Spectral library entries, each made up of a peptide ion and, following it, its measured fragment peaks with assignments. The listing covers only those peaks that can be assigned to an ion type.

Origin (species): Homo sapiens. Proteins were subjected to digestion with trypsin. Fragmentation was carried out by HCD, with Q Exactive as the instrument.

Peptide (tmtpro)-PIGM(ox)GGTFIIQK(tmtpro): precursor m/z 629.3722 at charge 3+
101.071  81 <imm Q> | 120.081  999 <imm F> | 221.128  80 <TF-CO internal> | 249.123  150 <TF internal> | 281.679  91 <y2-NH3 2+> | 305.214  297 <whole tag> | 451.319  813 <y1> | 487.355  140 <a2> | 515.350  364 <b2> | 561.370  62 <y2-H2O> |
562.351  238 <y2-NH3> | 572.372  411 <b3> | 579.378  464 <y2> | 655.406  66 <b4-CH4SO> | 692.462  334 <y3> | 719.407  193 <b4> | 776.427  61 <b5> | 805.544  68 <y4> | 833.450  74 <b6> | 870.499  80 <b7-CH4SO> |
916.486  239 <b7-H2O> | 934.497  206 <b7> | 1017.566  69 <b8-CH4SO> | 1081.564  113 <b8>
Reliability: 0.99

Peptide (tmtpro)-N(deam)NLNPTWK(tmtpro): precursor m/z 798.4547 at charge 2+
159.092  92 <imm W> | 212.103  44 <NP internal> | 228.134  66 <NL internal> | 305.214  412 <whole tag> | 420.241  999 <b1> | 451.320  550 <y1> | 534.284  306 <b2> | 619.374  142 <a3> | 637.399  318 <y2> | 647.368  151 <b3> |
733.417  120 <a4> | 738.447  97 <y3> | 744.386  48 <b4-NH3> | 761.411  468 <b4> | 817.490  52 <y4-H2O> | 835.497  609 <y4> | 858.464  42 <b5> | 941.498  47 <b6-H2O> | 949.541  89 <y5> | 959.512  74 <b6> |
1176.669  97 <y7>
Reliability: 0.99

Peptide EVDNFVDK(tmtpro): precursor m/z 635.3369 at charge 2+
102.055  131 <a1> | 120.081  420 <imm F> | 201.123  566 <a2> | 202.082  83 <DN-CO internal> | 211.108  328 <b2-H2O> | 215.103  51 <VD internal> | 229.118  109 <b2> | 230.077  598 <DN internal> | 234.124  127 <NF-CO internal> | 262.118  69 <NF internal> |
305.214  240 <whole tag> | 326.134  229 <b3-H2O> | 329.145  49 <VDN internal> | 344.144  52 <b3> | 377.145  178 <DNF internal> | 440.178  68 <b4-H2O> | 441.159  58 <b4-NH3> | 451.320  691 <y1> | 548.336  50 <y2-H2O> | 566.346  999 <y2> |
587.245  121 <b5-H2O> | 605.257  56 <b5> | 665.415  560 <y3> | 812.484  93 <y4>
Reliability: 0.99

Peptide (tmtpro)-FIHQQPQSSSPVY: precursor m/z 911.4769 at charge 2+
101.071  193 <imm Q> | 110.071  361 <imm H> | 157.097  85 <SP-CO internal> | 169.133  945 <PV-CO internal> | 182.081  58 <y1> | 185.092  148 <SP internal> | 197.128  647 <PV internal> | 198.124  110 <QP-CO internal> | 216.098  56 <QS internal> | 226.118  562 <QP internal> |
257.124  101 <QQ internal> | 266.124  128 <HQ internal> | 281.149  151 <y2> | 284.160  87 <SPV internal> | 295.140  144 <PQS-H2O internal> | 305.214  114 <whole tag> | 313.150  292 <PQS internal> | 354.177  82 <QQP internal> | 378.202  299 <y3> | 394.183  116 <HQQ internal> |
400.182  70 <PQSS internal> | 424.288  235 <a1> | 452.283  999 <b1> | 465.235  68 <y4> | 487.214  69 <PQSSS internal> | 528.302  74 <b6 2+> | 537.372  162 <a2> | 565.366  964 <b2> | 592.331  153 <b7 2+> | 626.841  71 <b8-H2O 2+> |
674.430  294 <a3> | 702.425  852 <b3> | 713.873  60 <b10-H2O 2+> | 802.488  149 <a4> | 830.484  640 <b4> | 864.410  58 <y8> | 930.547  165 <a5> | 958.542  641 <b5>
Reliability: 0.99